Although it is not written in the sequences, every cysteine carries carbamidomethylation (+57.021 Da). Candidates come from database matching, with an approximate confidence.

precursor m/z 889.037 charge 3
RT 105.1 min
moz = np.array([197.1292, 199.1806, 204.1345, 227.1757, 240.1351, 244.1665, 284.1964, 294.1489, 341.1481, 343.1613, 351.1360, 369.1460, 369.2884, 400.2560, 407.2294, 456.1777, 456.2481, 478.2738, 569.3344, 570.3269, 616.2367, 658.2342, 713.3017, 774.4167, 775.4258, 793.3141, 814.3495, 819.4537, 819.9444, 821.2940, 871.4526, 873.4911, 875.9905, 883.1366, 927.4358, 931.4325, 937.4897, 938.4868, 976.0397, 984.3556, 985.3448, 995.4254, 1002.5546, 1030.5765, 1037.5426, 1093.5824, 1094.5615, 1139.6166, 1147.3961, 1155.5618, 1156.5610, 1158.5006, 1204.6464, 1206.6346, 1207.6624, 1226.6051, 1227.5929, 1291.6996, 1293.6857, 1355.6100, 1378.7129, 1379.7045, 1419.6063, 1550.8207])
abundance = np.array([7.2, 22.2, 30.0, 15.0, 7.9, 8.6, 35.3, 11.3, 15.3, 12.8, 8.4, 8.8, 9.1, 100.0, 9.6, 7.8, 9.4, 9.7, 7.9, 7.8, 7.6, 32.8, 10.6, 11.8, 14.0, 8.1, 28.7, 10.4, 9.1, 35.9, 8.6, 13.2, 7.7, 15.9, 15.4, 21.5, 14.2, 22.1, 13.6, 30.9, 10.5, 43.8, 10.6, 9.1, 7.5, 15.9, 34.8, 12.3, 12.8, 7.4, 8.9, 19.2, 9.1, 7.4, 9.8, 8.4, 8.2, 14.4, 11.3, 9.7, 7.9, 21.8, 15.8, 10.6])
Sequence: [Acetyl]-YYSSDYYYVGGFYGGCNEALM[Oxidation]K
Reliability: 90%
Molecular formula: C122H161N25O39S2
Monoisotopic mass: 2664.0825 Da
Explained intensity: 28%
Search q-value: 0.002
Observed mass: 2664.089 Da
Order not fixed by the main ion series: Y1-Y2, S4-D5, Y8-V9, G10-F12, G14-E18, M21-K22
Ion assignments:
294.1489,y2 +M[Oxidation]K
407.2294,y3 +L
478.2738,y4 +A
995.4254,y9
1158.5006,y10 +Y
1419.6063,y13 +GGF
369.1460,b2 +[Acetyl]-YY
456.1777,b3 +S
658.2342,b5 +SD
821.2940,b6 +Y
984.3556,b7 +Y
931.4325,y9-64
1355.6100,y13-64
351.1360,b2-18
341.1481,a2

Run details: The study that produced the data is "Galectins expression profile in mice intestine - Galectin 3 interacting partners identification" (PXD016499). Sample origin: Mus musculus. Sample conditions: strain: C57BL/6; material: jejunum enterocytes. Proteins were proteolysed with trypsin. Spectra were acquired by HCD fragmentation.